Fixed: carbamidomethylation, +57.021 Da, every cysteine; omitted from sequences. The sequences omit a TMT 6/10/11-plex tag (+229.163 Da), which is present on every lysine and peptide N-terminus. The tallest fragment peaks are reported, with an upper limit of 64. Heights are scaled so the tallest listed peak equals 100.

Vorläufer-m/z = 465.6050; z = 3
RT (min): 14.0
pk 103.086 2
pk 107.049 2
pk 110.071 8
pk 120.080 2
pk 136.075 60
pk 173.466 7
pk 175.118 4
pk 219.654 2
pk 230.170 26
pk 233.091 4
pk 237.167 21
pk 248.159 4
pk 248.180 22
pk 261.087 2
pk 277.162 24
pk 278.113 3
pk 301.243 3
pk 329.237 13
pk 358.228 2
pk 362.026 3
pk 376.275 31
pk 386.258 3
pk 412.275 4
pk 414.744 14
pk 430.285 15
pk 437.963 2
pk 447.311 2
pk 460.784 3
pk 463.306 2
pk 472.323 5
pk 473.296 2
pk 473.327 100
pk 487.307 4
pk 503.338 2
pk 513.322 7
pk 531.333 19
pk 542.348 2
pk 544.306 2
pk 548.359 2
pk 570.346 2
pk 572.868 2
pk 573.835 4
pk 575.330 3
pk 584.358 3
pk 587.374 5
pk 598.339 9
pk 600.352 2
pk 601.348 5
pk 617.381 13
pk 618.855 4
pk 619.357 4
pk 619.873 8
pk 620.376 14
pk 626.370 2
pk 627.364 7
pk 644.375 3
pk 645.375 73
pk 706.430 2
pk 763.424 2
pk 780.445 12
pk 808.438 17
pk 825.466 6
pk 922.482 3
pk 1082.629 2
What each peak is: [(136.075, "Imm-Y"), (230.170, "whole tag"), (237.167, "y2²⁺"), (278.113, "int NY"), (301.243, "a1"), (329.237, "b1"), (376.275, "y1"), (412.275, "b2-H2O"), (430.285, "b2"), (473.327, "y2"), (503.338, "a3"), (513.322, "b3-H2O"), (531.333, "b3"), (570.346, "y3-NH3"), (587.374, "y3"), (617.381, "a4"), (627.364, "b4-H2O"), (645.375, "b4"), (780.445, "a5"), (808.438, "b5"), (922.482, "b6")]
Putative IDs:
- VTTNYNPK, near certain, 99%
Modifications: only the fixed ones
Mass error: -2.8 ppm
Share of listed intensity explained: 68%
Bonds covered: 7 of 7
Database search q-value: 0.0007
Precursor neutral mass: 1393.793 Da

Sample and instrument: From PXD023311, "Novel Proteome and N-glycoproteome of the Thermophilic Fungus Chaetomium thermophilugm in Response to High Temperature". Source organism: Thermochaetoides thermophila. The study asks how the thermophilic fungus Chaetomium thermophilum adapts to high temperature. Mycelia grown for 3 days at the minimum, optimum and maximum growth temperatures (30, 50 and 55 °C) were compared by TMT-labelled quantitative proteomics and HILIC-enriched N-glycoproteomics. Mycelium ground in liquid nitrogen, phenol extraction, trypsin digestion, TMT-10plex labelling, high-pH reversed-phase fractionation; HILIC glycopeptide enrichment with PNGase F deglycosylation; nanoLC-MS/MS data-dependent acquisition on Orbitrap. Digestion enzyme: trypsin. Spectra were recorded on Q Exactive Plus using HCD fragmentation.